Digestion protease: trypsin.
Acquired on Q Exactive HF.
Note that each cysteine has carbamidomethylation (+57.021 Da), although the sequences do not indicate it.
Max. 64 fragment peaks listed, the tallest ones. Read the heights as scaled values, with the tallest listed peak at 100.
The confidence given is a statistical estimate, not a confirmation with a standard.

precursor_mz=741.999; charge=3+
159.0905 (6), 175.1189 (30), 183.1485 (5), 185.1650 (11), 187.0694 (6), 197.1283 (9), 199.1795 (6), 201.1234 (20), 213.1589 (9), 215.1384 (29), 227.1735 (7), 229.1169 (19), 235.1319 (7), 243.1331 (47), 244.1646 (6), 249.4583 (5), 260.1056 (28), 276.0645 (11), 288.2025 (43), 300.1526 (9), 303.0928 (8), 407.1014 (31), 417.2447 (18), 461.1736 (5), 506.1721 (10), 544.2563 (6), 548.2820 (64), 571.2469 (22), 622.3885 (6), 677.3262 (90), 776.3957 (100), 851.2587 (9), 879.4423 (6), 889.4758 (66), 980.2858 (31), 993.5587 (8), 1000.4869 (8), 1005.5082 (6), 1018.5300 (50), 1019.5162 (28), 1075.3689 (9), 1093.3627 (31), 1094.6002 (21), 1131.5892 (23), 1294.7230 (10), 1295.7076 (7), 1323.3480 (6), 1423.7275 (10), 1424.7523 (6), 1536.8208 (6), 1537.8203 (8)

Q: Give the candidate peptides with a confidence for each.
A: CDMVDDEELLDLVEMEIR
Estimated probability: 99%

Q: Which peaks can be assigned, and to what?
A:
y1 175.12
y2 288.20
y3 417.24
y4 548.28
y5 677.33
y6 776.40
y7 889.48
b2 276.06
b3 407.10
b4 506.17
int. LV-28 185.17
int. LL-28 199.18
int. LD-28 201.12
int. LV 213.16
int. EL-28 215.14
int. LL 227.17
int. LD 229.12
int. EL 243.13

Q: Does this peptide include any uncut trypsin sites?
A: None.